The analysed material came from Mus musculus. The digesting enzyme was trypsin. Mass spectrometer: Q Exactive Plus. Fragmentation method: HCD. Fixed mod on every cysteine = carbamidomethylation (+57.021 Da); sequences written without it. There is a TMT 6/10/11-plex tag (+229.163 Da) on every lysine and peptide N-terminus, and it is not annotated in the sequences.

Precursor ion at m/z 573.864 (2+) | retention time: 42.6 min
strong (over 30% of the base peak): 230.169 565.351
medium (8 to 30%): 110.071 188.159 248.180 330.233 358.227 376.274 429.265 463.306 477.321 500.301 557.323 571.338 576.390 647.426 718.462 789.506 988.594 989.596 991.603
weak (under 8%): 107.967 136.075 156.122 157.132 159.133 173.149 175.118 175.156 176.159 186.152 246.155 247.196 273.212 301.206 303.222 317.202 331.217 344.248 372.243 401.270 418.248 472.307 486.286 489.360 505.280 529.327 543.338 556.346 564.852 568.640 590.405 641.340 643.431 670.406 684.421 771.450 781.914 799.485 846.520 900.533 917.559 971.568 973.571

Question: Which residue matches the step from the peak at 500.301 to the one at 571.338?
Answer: The residue mass of alanine (A) is 71.037, which matches the gap of 71.037.

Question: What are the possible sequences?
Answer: QAAALSK
Match confidence: 0.98
Alternatives: nothing close

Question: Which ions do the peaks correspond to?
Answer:
230.169: intact tag
330.233: a1
358.227: b1
376.274: y1
401.270: a2
429.265: b2
463.306: y2
472.307: a3
500.301: b3
565.351: precursor-17^2
571.338: b4
576.390: y3
647.426: y4
684.421: b5
718.462: y5
771.450: b6
789.506: y6

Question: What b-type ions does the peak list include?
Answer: b1, b2, b3, b4, b5 and b6.